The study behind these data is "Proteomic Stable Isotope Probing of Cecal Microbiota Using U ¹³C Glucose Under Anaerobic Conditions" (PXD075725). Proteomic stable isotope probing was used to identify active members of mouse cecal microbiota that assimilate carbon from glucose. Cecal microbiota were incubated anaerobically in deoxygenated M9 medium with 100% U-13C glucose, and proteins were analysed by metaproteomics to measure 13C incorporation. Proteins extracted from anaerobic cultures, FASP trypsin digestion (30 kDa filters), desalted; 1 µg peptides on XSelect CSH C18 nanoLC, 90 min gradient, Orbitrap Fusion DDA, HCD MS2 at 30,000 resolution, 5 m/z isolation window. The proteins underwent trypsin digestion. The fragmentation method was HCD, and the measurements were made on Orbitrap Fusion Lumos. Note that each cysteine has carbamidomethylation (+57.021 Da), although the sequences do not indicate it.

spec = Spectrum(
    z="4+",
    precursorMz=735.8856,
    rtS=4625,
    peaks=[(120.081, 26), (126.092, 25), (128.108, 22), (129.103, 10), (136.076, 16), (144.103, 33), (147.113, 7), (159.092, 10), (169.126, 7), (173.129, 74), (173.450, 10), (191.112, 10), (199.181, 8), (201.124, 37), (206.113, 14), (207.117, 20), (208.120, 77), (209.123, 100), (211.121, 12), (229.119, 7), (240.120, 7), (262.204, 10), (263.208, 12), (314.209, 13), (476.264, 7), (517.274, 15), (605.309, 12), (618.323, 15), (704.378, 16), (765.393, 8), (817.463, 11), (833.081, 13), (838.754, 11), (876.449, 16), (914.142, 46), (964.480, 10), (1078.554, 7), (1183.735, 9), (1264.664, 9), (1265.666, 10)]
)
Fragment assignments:
y5	517.274
y6 +T	618.323
y7 +F	765.393
y23^3	838.754
y24^3 +I	876.449
y25^3 +L	914.142
b2 +TV	201.124
b3 +L	314.209
a2	173.129
imm F	120.081
imm Y	136.076
Best hit: TVLIQELIHNIATEHGGYSVFTGVGER [about even]
Precursor neutral mass: 2939.513 Da